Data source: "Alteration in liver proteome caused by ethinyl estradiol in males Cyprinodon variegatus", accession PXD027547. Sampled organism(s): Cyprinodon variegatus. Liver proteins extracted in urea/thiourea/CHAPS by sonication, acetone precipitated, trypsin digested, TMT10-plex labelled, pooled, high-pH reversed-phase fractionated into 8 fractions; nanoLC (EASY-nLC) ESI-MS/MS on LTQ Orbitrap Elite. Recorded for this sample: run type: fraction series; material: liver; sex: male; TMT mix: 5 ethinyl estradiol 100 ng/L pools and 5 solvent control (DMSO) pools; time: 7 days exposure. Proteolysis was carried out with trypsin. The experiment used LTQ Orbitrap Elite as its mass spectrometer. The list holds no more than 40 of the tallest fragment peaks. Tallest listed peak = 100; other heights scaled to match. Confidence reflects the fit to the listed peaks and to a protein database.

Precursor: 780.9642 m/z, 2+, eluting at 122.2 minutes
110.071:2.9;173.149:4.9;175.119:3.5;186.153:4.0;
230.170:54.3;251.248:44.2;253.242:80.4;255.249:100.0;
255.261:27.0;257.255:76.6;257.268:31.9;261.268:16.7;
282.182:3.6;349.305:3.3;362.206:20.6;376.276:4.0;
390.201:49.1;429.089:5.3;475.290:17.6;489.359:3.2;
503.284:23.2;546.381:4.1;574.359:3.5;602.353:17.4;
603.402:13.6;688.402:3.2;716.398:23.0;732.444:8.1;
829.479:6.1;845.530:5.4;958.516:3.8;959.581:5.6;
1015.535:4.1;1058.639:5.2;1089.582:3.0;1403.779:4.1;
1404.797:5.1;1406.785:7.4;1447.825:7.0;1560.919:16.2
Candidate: (+229.16)-C(+57.02)IVNLEGGK(+229.16)L - almost certain
Modifications: a TMT 6/10/11-plex tag on the N-terminus, carbamidomethylation on C1 and a TMT 6/10/11-plex tag on K9
Theoretical neutral mass: 1559.9111 Da
Precursor mass error: +1.8 ppm
Share of listed intensity explained: 39%
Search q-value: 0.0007
From protein: Fatty acid-binding protein, liver-type (A0A3Q2GN34)
Residues: 81-90
Protein's organism: Cyprinodon variegatus
Neutral mass: 1559.914 Da
Termini: one end was not made by the enzyme
Stretches of unproven order: K9-L10
Annotation:
- cleaved tag, 230.170
- a1, 362.206
- b1, 390.201
- a2, 475.290
- y2, 489.359
- b2, 503.284
- y3, 546.381
- a3, 574.359
- b3, 602.353
- y4, 603.402
- a4, 688.402
- b4, 716.398
- y5, 732.444
- b5, 829.479
- y6, 845.530
- b6, 958.516
- b7, 1015.535
- y8, 1058.639
- parent, 1560.919